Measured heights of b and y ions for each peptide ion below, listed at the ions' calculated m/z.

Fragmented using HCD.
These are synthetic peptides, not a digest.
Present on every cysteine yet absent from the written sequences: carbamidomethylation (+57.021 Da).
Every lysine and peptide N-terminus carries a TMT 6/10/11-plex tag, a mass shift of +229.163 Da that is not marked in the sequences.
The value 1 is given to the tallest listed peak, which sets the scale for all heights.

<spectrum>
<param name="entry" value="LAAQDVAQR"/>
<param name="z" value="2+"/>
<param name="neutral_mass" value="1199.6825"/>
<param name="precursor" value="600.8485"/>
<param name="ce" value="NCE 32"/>
<mz>175.119 343.254 414.291 473.283 485.328 613.387 728.414 787.406 827.482 858.443 898.520 1026.578</mz>
<ab>0.333 0.333 0.250 0.833 0.167 0.083 1.000 0.167 0.167 0.333 0.167 0.167</ab>
<ann>"y1" "b1" "b2" "y4" "b3" "b4" "b5" "y7" "b6" "y8" "b7" "b8"</ann>
</spectrum>

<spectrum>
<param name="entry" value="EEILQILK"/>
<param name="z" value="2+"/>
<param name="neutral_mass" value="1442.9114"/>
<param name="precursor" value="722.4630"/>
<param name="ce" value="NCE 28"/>
<mz>359.213 376.276 488.255 489.360 601.339 602.444 714.424 730.502 842.482 843.586 955.566 956.671 1068.650 1085.713</mz>
<ab>0.410 1.000 0.420 0.810 0.530 0.570 0.830 0.450 0.480 0.470 0.440 0.210 0.360 0.130</ab>
<ann>"b1" "y1" "b2" "y2" "b3" "y3" "b4" "y4" "b5" "y5" "b6" "y6" "b7" "y7"</ann>
</spectrum>

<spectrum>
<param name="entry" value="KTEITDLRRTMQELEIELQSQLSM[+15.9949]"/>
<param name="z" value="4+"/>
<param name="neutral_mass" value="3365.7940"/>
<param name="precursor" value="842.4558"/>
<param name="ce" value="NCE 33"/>
<mz>166.053 253.085 366.169 409.263 494.228 573.842 581.260 687.722 768.431 806.126 849.140 886.835 929.521 958.532 1001.218 1038.913 1067.923 1111.069 1146.677 1273.207</mz>
<ab>0.530 1.000 0.230 0.030 0.020 0.650 0.030 0.060 0.180 0.050 0.410 0.310 0.590 0.290 0.890 0.290 0.140 0.080 0.150 0.030</ab>
<ann>"y1" "y2" "y3" "b3^2" "y4" "b6^2" "y5" "b13^3" "b15^3" "b16^3" "b17^3" "b18^3" "b19^3" "b20^3" "b21^3" "b22^3" "b23^3" "y18^2" "b6" "b17^2"</ann>
</spectrum>

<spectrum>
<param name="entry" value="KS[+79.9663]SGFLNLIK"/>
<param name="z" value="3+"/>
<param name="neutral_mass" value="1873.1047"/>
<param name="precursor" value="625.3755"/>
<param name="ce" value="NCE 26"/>
<mz>294.218 376.276 377.717 421.233 449.744 489.360 517.334 523.278 579.820 602.444 636.841 693.383 716.487 749.925 829.571 976.639 1033.661 1120.693</mz>
<ab>0.100 0.690 0.650 0.200 0.290 0.760 0.030 0.780 1.000 0.360 0.680 0.580 0.520 0.240 0.250 0.070 0.080 0.180</ab>
<ann>"b1^2" "y1" "b2^2" "b3^2" "b4^2" "y2" "y7^2" "b5^2" "b6^2" "y3" "b7^2" "b8^2" "y4" "b9^2" "y5" "y6" "y7" "y8"</ann>
</spectrum>